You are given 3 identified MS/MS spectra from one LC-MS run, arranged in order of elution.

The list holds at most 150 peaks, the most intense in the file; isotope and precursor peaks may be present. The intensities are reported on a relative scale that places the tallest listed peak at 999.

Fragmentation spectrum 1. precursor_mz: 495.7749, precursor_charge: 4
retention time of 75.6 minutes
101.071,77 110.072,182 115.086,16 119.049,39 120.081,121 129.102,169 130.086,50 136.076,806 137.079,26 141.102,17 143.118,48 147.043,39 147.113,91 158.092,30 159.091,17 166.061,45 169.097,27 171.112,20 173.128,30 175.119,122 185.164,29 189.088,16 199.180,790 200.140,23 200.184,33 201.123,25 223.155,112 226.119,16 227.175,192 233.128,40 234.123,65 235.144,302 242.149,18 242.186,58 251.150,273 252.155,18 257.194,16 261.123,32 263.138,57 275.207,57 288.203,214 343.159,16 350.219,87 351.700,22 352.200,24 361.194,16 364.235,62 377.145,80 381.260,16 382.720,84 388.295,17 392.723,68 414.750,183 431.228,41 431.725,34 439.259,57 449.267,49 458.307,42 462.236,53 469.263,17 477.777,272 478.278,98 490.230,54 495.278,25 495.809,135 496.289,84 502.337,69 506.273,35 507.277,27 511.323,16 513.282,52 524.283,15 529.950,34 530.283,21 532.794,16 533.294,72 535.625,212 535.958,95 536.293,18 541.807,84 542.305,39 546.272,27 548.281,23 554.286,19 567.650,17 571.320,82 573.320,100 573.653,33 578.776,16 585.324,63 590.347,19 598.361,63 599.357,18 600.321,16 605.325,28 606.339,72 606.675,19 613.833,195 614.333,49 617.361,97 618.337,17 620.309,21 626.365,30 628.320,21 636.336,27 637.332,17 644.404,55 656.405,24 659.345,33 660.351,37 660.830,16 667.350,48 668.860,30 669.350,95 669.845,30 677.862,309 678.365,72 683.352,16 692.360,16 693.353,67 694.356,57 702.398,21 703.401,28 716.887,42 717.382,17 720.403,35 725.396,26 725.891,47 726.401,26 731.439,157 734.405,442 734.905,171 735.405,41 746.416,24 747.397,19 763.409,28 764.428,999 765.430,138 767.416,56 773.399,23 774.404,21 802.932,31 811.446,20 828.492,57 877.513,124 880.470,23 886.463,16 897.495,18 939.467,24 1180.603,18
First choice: YVLHIQGSQGIGRPGEIR [99%]
Elemental formula: C87H142N28O25
Calculated monoisotopic mass: 1979.0701 Da
Explained intensity: 48%
Protein: Sodium-dependent proline transporter (Slc6a7, Q6PGE7)
Location: 197-214
Species: Mus musculus
Fragment annotation:
101.071,immonium Q
110.072,immonium H
136.076,immonium Y
137.079,immonium Y iso1
143.118,internal GI-CO
158.092,y1-NH3
171.112,internal GI
175.119,y1
223.155,internal LH-CO
235.144,a2
242.149,internal IQ
251.150,internal LH
252.155,internal LH iso1
263.138,b2
288.203,y2
350.219,internal VLH
364.235,internal LHI
392.723,y7(2+)
449.267,y8(2+)
469.263,y9-NH3(2+)
477.777,y9(2+)
478.278,y9(2+) iso1
513.282,b4
533.294,y10-NH3(2+)
535.625,y15(3+)
535.958,y15(3+) iso1
536.293,y15(3+) iso2
541.807,y10(2+)
542.305,y10(2+) iso1
571.320,y5
573.320,y16(3+)
573.653,y16(3+) iso1
585.324,y11(2+)
605.325,y12-NH3(2+)
606.339,y17(3+)
606.675,y17(3+) iso1
613.833,y12(2+)
614.333,y12(2+) iso1
626.365,b5
668.860,y13-H2O(2+)
669.350,y13-NH3(2+)
677.862,y13(2+)
678.365,y13(2+) iso1
725.396,y14-H2O(2+)
725.891,y14-NH3(2+)
734.405,y14(2+)
734.905,y14(2+) iso1
735.405,y14(2+) iso2
767.416,y7-NH3
802.932,y15(2+)
811.446,b7
880.470,b8-H2O

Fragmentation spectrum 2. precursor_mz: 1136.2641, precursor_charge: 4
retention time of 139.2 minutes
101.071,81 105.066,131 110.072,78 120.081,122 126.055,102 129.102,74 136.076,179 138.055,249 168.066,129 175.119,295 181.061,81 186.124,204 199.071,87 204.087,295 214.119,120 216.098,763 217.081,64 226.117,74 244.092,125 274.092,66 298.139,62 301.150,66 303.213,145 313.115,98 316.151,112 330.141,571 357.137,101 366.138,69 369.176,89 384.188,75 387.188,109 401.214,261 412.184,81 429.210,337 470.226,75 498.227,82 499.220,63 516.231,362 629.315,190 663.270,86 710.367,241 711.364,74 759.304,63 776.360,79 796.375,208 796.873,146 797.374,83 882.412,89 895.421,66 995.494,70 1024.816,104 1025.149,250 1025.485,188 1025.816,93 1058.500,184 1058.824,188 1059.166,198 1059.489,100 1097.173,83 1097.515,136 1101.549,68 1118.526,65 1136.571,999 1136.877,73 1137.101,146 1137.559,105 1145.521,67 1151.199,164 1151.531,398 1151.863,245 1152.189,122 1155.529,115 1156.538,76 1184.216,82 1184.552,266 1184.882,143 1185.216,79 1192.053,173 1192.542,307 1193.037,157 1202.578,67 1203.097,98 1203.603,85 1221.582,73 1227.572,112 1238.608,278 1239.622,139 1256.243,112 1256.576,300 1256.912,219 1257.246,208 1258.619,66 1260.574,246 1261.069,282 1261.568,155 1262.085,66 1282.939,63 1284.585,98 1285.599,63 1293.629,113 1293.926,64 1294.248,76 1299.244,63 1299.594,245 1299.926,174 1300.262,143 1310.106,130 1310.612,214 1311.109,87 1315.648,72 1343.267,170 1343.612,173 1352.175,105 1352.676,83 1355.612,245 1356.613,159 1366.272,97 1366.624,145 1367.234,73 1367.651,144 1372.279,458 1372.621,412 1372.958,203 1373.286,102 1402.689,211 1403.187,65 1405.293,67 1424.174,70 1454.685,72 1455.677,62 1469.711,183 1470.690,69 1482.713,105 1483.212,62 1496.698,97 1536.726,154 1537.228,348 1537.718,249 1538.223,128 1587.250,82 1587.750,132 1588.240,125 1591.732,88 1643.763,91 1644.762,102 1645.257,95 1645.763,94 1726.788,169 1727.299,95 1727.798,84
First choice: SQNVSMESEVYDTPENIVHGSGSQLFDHVAEC(cam)LGDFMEKR [99%]
Elemental formula: C192H293N53O69S3
Calculated monoisotopic mass: 4541.0210 Da
Explained intensity: 53%
Protein: Hexokinase-1 (Hk1, P17710)
Location: 158-197
Species: Mus musculus
Fragment annotation:
101.071,immonium Q
110.072,immonium H
120.081,immonium F
136.076,immonium Y
175.119,y1
186.124,internal NV-CO
199.071,b2-NH3
214.119,internal NV
216.098,b2
217.081,internal ES
244.092,internal EN
298.139,internal SEV-H2O
301.150,internal NVS
303.213,y2
313.115,b3-NH3
316.151,internal SEV
330.141,b3
401.214,a4
412.184,b4-NH3
429.210,b4
498.227,b5-H2O
499.220,b5-NH3
710.367,y5
759.304,b7-NH3
796.375,y13(2+)
796.873,y13(2+) iso1
797.374,y13(2+) iso2
882.412,y7
995.494,y8
1024.816,y27(3+)
1025.149,y27(3+) iso1
1025.485,y27(3+) iso2
1025.816,y27(3+) iso3
1058.500,y28(3+)
1151.199,y30(3+)
1151.531,y30(3+) iso1
1151.863,y30(3+) iso2
1152.189,y30(3+) iso3
1155.529,y9
1156.538,y9 iso1
1184.216,y31(3+)
1184.552,y31(3+) iso1
1184.882,y31(3+) iso2
1185.216,y31(3+) iso3
1192.053,y21(2+)
1256.243,y33(3+)
1256.576,y33(3+) iso1
1256.912,y33(3+) iso2
1257.246,y33(3+) iso3
1260.574,y22(2+)
1261.069,y22(2+) iso1
1261.568,y22(2+) iso2
1284.585,y10
1285.599,y10 iso1
1299.244,y34(3+)
1310.106,y23(2+)
1310.612,y23(2+) iso1
1311.109,y23(2+) iso2
1355.612,y11
1356.613,y11 iso1
1454.685,y12
1455.677,y12 iso1
1536.726,y27(2+)
1537.228,y27(2+) iso1
1537.718,y27(2+) iso2
1538.223,y27(2+) iso3
1587.250,y28(2+)
1587.750,y28(2+) iso1
1588.240,y28(2+) iso2
1591.732,y13
1644.762,y29(2+)
1645.257,y29(2+) iso1
1645.763,y29(2+) iso2

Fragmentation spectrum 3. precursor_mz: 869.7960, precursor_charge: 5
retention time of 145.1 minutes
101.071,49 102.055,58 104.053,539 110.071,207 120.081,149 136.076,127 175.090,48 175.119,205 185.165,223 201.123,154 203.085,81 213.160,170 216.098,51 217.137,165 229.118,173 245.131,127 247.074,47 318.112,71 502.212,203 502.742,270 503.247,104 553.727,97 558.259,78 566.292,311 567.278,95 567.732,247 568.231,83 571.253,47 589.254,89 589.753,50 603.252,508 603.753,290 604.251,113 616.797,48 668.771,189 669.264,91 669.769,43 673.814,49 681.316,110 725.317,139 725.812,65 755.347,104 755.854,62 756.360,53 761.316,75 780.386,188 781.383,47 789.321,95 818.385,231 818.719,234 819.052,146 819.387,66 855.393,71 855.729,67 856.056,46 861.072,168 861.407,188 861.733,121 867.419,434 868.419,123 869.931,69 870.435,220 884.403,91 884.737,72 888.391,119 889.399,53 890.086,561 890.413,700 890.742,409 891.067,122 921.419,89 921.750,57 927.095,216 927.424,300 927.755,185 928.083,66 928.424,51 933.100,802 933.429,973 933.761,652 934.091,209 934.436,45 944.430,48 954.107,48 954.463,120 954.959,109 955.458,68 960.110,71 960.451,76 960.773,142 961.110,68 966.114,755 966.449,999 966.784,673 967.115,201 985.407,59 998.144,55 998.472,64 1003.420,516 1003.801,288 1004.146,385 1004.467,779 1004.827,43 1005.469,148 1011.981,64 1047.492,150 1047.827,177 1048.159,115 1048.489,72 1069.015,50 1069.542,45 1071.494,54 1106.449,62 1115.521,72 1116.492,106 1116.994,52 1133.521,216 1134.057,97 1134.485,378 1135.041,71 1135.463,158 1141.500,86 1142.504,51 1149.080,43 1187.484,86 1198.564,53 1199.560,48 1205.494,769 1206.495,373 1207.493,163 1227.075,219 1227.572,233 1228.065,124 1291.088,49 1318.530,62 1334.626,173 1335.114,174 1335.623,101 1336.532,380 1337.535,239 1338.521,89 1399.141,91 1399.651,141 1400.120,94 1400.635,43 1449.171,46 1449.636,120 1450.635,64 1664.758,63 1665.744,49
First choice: ELHDM(ox)FVDMAMLVESQGEMIDRIEYNVEHSVDYVER [99%]
Elemental formula: C186H286N48O64S4
Calculated monoisotopic mass: 4343.9483 Da
Explained intensity: 81%
Protein: Syntaxin-1B (Stx1b, P61264)
Location: 210-245
Species: Mus musculus
Fragment annotation:
101.071,immonium Q
102.055,a1
104.053,immonium M
110.071,immonium H
120.081,immonium F
136.076,immonium Y
175.090,internal MA-CO
175.119,y1
185.165,internal LV-CO
201.123,internal VE-CO
203.085,internal MA
213.160,internal LV
216.098,internal SQ
217.137,internal ML-CO
229.118,internal VE
245.131,internal ML
247.074,internal DM
318.112,internal DMA
502.212,b8(2+)
502.742,y8(2+)
503.247,y8(2+) iso1
558.259,y9-H2O(2+)
566.292,y4
567.732,b9(2+)
568.231,b9(2+) iso1
603.252,b10(2+)
603.753,b10(2+) iso1
604.251,b10(2+) iso2
616.797,y10(2+)
668.771,b11(2+)
673.814,y11(2+)
681.316,y5
725.317,b12(2+)
725.812,b12(2+) iso1
755.347,y12(2+)
755.854,y12(2+) iso1
756.360,y12(2+) iso2
780.386,y6
781.383,y6 iso1
789.321,b6
818.385,y20(3+)
818.719,y20(3+) iso1
819.052,y20(3+) iso2
819.387,y20(3+) iso3
861.072,y21(3+)
861.407,y21(3+) iso1
867.419,y7
868.419,y7 iso1
888.391,b7
889.399,b7 iso1
890.086,y22(3+)
890.413,y22(3+) iso1
890.742,y22(3+) iso2
933.100,y23(3+)
933.429,y23(3+) iso1
933.761,y23(3+) iso2
934.091,y23(3+) iso3
954.463,y15(2+)
954.959,y15(2+) iso1
955.458,y15(2+) iso2
966.114,y24(3+)
966.449,y24(3+) iso1
966.784,y24(3+) iso2
967.115,y24(3+) iso3
985.407,b8-H2O
1003.420,b8
1003.801,y25(3+)
1004.467,y8
1005.469,y8 iso1
1011.981,y16(2+)
1047.492,y26(3+)
1047.827,y26(3+) iso1
1048.159,y26(3+) iso2
1048.489,y26(3+) iso3
1071.494,b27(3+)
1115.521,y9-H2O
1116.492,y9-NH3
1133.521,y9
1134.057,y18(2+)
1141.500,b10-CH4SO
1142.504,b10-CH4SO iso1
1187.484,b10-H2O
1198.564,y19(2+)
1205.494,b10
1206.495,b10 iso1
1207.493,b10 iso2
1227.075,y20(2+)
1227.572,y20(2+) iso1
1228.065,y20(2+) iso2
1291.088,y21(2+)
1318.530,b11-H2O
1334.626,y22(2+)
1336.532,b11
1337.535,b11 iso1
1399.141,y23(2+)
1399.651,y23(2+) iso1
1449.636,b12
1450.635,b12 iso1

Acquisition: Sample organism: Mus musculus. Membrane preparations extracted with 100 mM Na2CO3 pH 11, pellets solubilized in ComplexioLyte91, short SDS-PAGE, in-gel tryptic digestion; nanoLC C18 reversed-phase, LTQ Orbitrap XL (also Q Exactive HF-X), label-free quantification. Conditions of this sample: genotype: wild type; material: forebrain; extract: integral membrane fraction (carbonate-extracted); time: adult. Protease used: trypsin.